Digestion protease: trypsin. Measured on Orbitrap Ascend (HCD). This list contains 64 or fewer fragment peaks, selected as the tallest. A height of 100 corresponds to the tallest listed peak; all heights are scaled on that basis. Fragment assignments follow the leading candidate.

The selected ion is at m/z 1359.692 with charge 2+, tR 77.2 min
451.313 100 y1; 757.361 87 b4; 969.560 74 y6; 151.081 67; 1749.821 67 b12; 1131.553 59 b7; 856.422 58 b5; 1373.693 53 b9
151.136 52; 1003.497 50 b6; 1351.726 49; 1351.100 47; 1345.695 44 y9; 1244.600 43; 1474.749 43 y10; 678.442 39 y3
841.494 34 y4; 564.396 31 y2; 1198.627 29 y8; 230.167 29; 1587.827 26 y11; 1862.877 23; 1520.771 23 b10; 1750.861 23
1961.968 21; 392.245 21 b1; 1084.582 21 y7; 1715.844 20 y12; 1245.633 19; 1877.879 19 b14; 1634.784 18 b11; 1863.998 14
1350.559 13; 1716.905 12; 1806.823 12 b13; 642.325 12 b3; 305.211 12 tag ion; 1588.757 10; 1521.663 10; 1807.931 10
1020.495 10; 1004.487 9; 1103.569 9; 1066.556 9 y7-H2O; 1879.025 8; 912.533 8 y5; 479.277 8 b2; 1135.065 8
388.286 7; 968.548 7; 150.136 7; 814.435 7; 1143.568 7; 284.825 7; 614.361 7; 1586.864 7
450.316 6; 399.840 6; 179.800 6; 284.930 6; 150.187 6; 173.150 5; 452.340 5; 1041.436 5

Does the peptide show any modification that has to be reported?
Yes, this peptide carries a TMTpro tag on the N-terminus and a TMTpro tag on K18.

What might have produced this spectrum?
[TMTpro]-SSYDVFQLEFNDGAYNIK[TMTpro]
Chance of being right: 99%

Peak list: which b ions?
b1, b2, b3, b4, b5, b6, b7, b9, b10, b11, b12, b13 and b14.